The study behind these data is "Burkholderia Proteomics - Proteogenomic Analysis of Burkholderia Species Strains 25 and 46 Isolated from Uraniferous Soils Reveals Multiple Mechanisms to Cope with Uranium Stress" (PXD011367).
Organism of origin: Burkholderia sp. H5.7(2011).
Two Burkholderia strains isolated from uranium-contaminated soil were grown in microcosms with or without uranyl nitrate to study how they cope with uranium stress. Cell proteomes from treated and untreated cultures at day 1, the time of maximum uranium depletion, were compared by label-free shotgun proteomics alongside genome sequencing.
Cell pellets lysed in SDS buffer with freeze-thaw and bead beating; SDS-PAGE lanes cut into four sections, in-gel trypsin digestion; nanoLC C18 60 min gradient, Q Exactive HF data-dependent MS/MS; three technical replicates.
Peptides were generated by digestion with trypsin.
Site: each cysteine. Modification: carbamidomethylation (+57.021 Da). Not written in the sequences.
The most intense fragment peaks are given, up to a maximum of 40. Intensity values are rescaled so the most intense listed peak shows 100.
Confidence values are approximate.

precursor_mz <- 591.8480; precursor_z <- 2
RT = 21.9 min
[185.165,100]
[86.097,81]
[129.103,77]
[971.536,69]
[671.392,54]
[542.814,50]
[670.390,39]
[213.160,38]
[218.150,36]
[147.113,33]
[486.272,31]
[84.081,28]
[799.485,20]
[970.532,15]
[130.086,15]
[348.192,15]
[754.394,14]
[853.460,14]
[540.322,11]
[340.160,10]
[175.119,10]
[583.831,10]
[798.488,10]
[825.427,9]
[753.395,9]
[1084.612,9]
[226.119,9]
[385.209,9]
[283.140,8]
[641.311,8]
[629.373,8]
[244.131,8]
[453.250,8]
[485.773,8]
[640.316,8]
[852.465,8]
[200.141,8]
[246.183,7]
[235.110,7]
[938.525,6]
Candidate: VLGDKPNQIAK (confident, 99%)
PTMs: none | Calculated mass: 1181.6768 Da | Backbone bonds with an ion: 6 of 10 | Precursor neutral mass: 1181.681 Da
Labelled peaks: 84.081 imm(K-NH3); 86.097 imm(L/I); 129.103 y(1)-H2O; 130.086 y(1)-NH3; 147.113 y(1); 185.165 a(2); 200.141 y(2)-H2O; 213.160 b(2); 218.150 y(2); 244.131 int DK; 340.160 int PNQ; 385.209 b(4); 453.250 int PNQI; 485.773 y(9)++; 670.390 y(6); 798.488 y(7); 852.465 b(8); 970.532 y(9)